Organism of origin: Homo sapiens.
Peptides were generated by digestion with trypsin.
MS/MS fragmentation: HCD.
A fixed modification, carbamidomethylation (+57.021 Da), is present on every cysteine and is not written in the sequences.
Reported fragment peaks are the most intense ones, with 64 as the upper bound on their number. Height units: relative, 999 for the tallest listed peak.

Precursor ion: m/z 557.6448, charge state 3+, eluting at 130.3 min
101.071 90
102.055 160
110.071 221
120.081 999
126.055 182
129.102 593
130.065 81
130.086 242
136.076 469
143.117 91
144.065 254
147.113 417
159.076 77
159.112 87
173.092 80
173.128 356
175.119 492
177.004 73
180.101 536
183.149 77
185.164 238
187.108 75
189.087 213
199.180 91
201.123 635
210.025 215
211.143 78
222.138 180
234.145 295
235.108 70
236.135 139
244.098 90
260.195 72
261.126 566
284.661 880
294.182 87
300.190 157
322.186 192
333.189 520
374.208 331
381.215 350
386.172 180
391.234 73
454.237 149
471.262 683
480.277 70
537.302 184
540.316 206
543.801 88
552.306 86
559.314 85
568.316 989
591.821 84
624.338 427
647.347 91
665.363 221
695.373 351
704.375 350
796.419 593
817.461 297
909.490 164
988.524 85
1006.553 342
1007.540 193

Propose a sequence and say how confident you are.
LM[Oxidation]LPPPPLTASGVFSK [confident]

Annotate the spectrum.
y1 +K 147.113; y2 +S 234.145; y3 +F 381.215; y4 +V 480.277; y5 +G 537.302; y6 +S 624.338; y7 +A 695.373; y8 +T 796.419; y9 +L 909.490; y10 +P 1006.553; y11(2+) +P 552.306; b2 +LM[Oxidation] 261.126; b3 +L 374.208; b4 +P 471.262; b5 +P 568.316; b6 +P 665.363; y1-18 129.102; y1-17 130.086; y11-17(2+) 543.801; y12-18(2+) 591.821; b6-18 647.347; a5 540.316; internal AS 159.076; internal TA 173.092; internal LP-28 183.149; internal LP 211.143; internal FS 235.108; immonium F 120.081

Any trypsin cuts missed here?
Zero.